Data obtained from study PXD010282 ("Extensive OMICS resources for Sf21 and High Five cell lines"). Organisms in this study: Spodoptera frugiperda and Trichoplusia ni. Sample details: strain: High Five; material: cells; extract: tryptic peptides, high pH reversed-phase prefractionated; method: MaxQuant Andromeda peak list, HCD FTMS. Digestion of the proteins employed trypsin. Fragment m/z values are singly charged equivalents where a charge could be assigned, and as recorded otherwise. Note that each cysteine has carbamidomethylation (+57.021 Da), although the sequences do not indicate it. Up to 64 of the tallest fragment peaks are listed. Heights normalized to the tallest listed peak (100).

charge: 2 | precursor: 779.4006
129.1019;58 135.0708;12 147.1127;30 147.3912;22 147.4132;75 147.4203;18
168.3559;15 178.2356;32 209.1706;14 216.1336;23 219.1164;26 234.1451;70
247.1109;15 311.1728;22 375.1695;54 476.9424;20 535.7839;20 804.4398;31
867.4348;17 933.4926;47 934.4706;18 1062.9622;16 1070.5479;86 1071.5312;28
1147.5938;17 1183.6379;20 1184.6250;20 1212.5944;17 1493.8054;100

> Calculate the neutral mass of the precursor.
A neutral mass of 1556.787 Da follows from (m/z − 1.00728) × 2.

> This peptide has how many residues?
14 residues.

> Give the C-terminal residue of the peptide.
K, that is, lysine.

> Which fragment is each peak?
{"129.1019": "y1-H2O", "147.1127": "y1", "216.1336": "y2-H2O", "219.1164": "a2", "234.1451": "y2", "247.1109": "b2", "311.1728": "b3-CH4SO", "375.1695": "b3", "535.7839": "y10++", "804.4398": "y8", "867.4348": "b7", "933.4926": "y9", "1070.5479": "y10", "1183.6379": "y11"}

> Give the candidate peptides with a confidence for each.
M(ox)VQIHELGTEGISK, probability 99%

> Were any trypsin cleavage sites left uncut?
There are none.

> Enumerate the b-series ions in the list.
b2, b3 and b7.

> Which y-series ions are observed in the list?
y1, y2, y8, y9, y10 and y11.

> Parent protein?
Protein transport protein SEC23 (LOC118275263, A0A9R0DQI1, Spodoptera frugiperda), residues 172 to 185; it is shared, with other genes numbering 2.